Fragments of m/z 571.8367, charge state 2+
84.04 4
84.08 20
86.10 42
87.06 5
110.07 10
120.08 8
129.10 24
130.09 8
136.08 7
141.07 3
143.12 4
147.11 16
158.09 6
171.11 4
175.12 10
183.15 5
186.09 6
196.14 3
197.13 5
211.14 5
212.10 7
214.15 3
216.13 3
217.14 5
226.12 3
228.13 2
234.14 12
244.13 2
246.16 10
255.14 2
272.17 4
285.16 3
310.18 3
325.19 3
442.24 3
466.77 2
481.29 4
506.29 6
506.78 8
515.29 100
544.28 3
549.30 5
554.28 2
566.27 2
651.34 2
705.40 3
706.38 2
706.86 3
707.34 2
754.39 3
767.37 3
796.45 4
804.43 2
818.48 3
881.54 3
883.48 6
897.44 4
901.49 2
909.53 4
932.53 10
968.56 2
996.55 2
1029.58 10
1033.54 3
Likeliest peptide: IPNLRPAFSK
Reliability: firm
Mods: none | Calculated mass: 1141.6608 Da | Matched intensity: 68% | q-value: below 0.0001 | Observed mass: 1141.659 Da | Residues the ladder does not order: P6-F8
Ion assignments: 515.29: y9^2, 86.10: immonium L/I, 129.10: y1-H2O, 84.08: immonium K-NH3, 147.11: y1, 234.14: y2, 932.53: y8, 1029.58: y9, 130.09: y1-NH3, 506.78: y9-NH3^2, 120.08: immonium F, 212.10: int(PN), 506.29: y9-H2O^2, 211.14: b2, 183.15: a2, 549.30: y5, 87.06: immonium N, 909.53: b8, 481.29: int(PNLR), 705.40: y6, 216.13: y2-H2O, 818.48: y7, 325.19: b3, 466.77: y8^2, 996.55: b9, 228.13: int(NL)

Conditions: Sample species: Maribacter sp. MAR_2009_72. Conditions of this sample: strain: MAR_2009_72 (DSM 29384); material: cells; medium: HaHa_100V with 0.3 g/L casamino acids; treatment: galactose; dose: 2 g/L; time: harvest at OD600 0.25. The digest was prepared with trypsin. Recorded with HCD fragmentation (instrument: Q Exactive HF).